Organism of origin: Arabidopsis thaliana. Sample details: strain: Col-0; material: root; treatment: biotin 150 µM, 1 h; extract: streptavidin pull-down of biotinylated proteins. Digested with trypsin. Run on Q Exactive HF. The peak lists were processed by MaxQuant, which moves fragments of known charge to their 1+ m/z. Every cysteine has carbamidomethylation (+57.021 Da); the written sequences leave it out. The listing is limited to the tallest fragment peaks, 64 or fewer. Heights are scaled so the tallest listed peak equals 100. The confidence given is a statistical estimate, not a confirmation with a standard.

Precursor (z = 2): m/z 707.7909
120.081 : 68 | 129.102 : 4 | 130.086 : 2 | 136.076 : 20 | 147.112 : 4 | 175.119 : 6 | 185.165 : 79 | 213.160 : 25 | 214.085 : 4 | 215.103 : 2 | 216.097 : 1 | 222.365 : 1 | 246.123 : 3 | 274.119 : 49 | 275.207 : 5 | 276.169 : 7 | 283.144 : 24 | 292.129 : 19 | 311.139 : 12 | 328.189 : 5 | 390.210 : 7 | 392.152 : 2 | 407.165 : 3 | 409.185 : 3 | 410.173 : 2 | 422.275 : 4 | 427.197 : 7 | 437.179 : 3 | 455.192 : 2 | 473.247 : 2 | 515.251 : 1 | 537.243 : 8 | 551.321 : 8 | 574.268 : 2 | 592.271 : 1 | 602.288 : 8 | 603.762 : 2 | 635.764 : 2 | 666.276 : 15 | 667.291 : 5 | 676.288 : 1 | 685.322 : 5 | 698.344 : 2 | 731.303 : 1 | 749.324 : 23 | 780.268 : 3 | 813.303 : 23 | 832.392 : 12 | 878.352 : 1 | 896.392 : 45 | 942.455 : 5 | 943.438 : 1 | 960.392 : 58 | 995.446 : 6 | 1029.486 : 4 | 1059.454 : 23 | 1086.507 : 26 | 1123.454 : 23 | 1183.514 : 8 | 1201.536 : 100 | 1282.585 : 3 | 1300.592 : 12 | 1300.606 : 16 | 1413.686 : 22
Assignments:
175.119  y1 +R
276.169  y2 +T
390.210  y3 +N
537.243  y4 +M[Oxidation]
407.165  y6^2 +M[Oxidation]E
960.392  y7 +F
1123.454  y8 +Y
635.764  y9^2 +F
292.129  b3 +GSF
455.192  b4 +Y
473.247  y4-CH4SO
602.288  y5-CH4SO
749.324  y6-CH4SO
896.392  y7-CH4SO
1059.454  y8-CH4SO
603.762  y9-CH4SO^2
274.119  b3-H2O
437.179  b4-H2O
427.197  a4
120.081  immonium F
136.076  immonium Y
Interpretation: GSFYFM[Oxidation]EM[Oxidation]NTR, probability 0.99
Modified residues: oxidation on M6 and oxidation on M8
Molecular formula: C61H87N15O20S2
Monoisotopic mass: 1413.5693 Da
Matched intensity: 45%
Observed mass: 1413.567 Da
Order taken from the database: G1-S2, M6-E7